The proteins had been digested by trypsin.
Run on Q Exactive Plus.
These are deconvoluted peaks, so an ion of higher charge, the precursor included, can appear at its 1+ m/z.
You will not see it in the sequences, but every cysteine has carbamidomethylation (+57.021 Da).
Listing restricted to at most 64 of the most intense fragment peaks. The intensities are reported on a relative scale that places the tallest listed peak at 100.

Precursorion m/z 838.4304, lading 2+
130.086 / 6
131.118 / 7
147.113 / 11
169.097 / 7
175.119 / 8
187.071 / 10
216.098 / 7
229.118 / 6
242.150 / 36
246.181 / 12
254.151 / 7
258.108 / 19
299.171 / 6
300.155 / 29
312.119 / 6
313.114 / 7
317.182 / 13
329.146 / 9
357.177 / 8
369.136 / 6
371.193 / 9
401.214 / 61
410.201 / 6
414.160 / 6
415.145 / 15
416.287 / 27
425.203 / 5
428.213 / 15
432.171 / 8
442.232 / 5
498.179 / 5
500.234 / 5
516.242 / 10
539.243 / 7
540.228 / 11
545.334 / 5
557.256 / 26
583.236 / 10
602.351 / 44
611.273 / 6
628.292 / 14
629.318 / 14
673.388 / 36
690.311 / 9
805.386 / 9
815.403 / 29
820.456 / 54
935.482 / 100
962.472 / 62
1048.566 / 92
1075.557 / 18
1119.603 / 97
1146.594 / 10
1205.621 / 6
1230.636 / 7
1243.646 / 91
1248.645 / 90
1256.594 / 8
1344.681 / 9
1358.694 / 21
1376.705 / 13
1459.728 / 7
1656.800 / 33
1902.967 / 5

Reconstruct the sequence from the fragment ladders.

The precursor appears at m/z 838.4304 with charge 2+; its neutral mass is 1674.846 Da.

From a start of water plus a proton (19.018), the y ions read from the C-terminal end:
y1 147.113: +128.095 = K
y2 246.181: +99.068 = V
y4 416.287: +170.106 = a gap that may be A + V, or G + L/I (this step gives no order)
y5 545.334: +129.047 = E
y6 602.351: +57.017 = G
y7 673.388: +71.037 = A
y8 820.456: +147.068 = F
y9 935.482: +115.026 = D
y10 1048.566: +113.084 = L/I
y11 1119.603: +71.037 = A
y12 1248.645: +129.042 = E
y13 1376.705: +128.060 = Q
How far from the last y ion to MH+? 299.15 = a gap that may be L/I + W (this step gives no order)

For the b series, read from the N-terminus and start from a proton (1.007):
b? 187.071: +186.064 = a gap that may be W, or A + D, or E + G (this step gives no order)
b? 300.155: +113.084 = L/I
b? 428.213: +128.058 = Q
b? 557.256: +129.043 = E
b? 628.292: +71.036 = A

Partial sequence: <gap 186.064>LQEALDFAGE<gap 170.106>VK. Read L as L or I.

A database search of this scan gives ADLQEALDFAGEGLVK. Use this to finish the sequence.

186.064: AD, 186.064 by calculation
170.106: GL, 170.106 by calculation
The peptide's calculated mass is 1674.846 Da.

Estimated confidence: 99%
Peak annotations:
y1: 147.113
y2: 246.181
y4: 416.287
y5: 545.334
y6: 602.351
y7: 673.388
y8: 820.456
y9: 935.482
y10: 1048.566
y11: 1119.603
y12: 1248.645
y13: 1376.705
b2: 187.071
b3: 300.155
b4: 428.213
b5: 557.256
b6: 628.292
y1-NH3: 130.086
y12-H2O: 1230.636
y13-H2O: 1358.694
b4-H2O: 410.201
b5-H2O: 539.243
b5-NH3: 540.228
internal DL: 229.118
internal LQ: 242.150
internal QE: 258.108
internal QEA: 329.146
internal DLQ: 357.177
internal LQE: 371.193
internal LQEA: 442.232